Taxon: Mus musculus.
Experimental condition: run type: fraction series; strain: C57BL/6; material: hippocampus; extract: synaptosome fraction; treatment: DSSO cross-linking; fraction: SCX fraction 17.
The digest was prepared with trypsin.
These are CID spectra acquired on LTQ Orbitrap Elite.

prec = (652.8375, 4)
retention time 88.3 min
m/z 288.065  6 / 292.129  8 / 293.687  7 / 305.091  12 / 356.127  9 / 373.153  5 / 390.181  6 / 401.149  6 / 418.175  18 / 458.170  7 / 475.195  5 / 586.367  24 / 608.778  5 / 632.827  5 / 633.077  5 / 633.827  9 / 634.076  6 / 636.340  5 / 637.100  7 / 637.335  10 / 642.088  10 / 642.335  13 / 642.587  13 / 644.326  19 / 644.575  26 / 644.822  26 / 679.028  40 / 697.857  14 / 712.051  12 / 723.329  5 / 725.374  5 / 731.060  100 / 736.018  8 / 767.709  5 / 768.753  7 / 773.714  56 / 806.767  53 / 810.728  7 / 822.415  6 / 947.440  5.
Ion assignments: 586.367 is y5, 293.687 is y5++, 636.340 is y16+++, 679.028 is y18+++, 712.051 is y19+++, 731.060 is y20+++, 768.753 is y21+++, 806.767 is y22+++, 305.091 is b2, 418.175 is b3, 475.195 is b4, 288.065 is b2-NH3, 401.149 is b3-NH3, 458.170 is b4-NH3, 390.181 is a3, 292.129 is internal GAY
Ranking:
#1 [Carbamyl]-M[Oxidation]NLGVGAYRDDNGKPYVLPSVRK (confidence 0.35)
Measured neutral mass: 2607.321 Da